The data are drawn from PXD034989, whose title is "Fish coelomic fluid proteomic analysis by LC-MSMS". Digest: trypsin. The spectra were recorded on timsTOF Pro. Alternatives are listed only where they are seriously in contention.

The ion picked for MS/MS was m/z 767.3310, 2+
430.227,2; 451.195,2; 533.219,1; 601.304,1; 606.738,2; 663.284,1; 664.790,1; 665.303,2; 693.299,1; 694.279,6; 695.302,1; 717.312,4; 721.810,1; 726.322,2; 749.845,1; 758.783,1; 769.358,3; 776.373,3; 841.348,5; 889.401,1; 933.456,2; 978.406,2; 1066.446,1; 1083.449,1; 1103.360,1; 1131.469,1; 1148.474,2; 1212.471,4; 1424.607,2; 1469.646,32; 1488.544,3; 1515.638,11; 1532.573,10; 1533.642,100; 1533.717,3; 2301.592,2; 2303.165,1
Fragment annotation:
451.20,y4
694.28,y7 +GGE
841.35,y8 +F
978.41,y9 +H
533.22,y10^2 +S
1212.47,y11 +M(ox)
606.74,y11^2
663.28,y12^2 +I
693.30,b6
1083.45,b10
1148.47,y11-CH4SO
776.37,b7-CH4SO
665.30,a6
1533.64,precursor
Potential peptides:
  (pyro)-QPIM(ox)SHFGGEGC(cam)SK (confidence 0.90)
PTMs: cyclisation to pyroglutamate on the N-terminus, oxidation on M4 and carbamidomethylation on C12
Elemental formula: C64H96N18O22S2
Calculated monoisotopic mass: 1532.6388 Da
Cleavages seen: 7 of 13
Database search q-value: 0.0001
Precursor neutral mass: 1532.647 Da